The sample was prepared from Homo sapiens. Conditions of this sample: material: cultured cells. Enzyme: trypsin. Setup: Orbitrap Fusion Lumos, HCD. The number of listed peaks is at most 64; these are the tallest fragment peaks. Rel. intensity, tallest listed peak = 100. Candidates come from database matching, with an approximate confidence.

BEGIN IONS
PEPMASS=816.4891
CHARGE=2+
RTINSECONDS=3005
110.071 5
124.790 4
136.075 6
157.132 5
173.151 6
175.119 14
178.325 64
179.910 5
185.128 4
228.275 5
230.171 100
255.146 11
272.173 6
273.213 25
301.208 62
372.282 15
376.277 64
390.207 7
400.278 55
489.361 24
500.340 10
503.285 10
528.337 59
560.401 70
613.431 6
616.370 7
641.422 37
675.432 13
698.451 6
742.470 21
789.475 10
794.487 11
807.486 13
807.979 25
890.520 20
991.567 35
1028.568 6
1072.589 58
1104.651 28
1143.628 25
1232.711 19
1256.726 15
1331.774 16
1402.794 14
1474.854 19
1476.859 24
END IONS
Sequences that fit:
* (+229.16)-AVQLTTNDAIK(+229.16) (99%)
Modified residues: a TMT 6/10/11-plex tag on the N-terminus and a TMT 6/10/11-plex tag on K11
Precursor mass error: -1.4 ppm
Backbone bonds with an ion: 10 of 10
Species: Homo sapiens
Order not shown by the fragments: none
Marked peaks: 376.277 is y1+, 489.361 is y2+, 560.401 is y3+, 675.432 is y4+, 789.475 is y5+, 890.520 is y6+, 991.567 is y7+, 1104.651 is y8+, 1232.711 is y9+, 1331.774 is y10+, 301.208 is b1+, 400.278 is b2+, 528.337 is b3+, 641.422 is b4+, 742.470 is b5+, 1072.589 is b8+, 1143.628 is b9+, 273.213 is a1+, 372.282 is a2+, 500.340 is a3+, 613.431 is a4+, 807.486 is p-H2O++, 807.979 is p-NH3++, 185.128 is internal AI, 230.171 is whole tag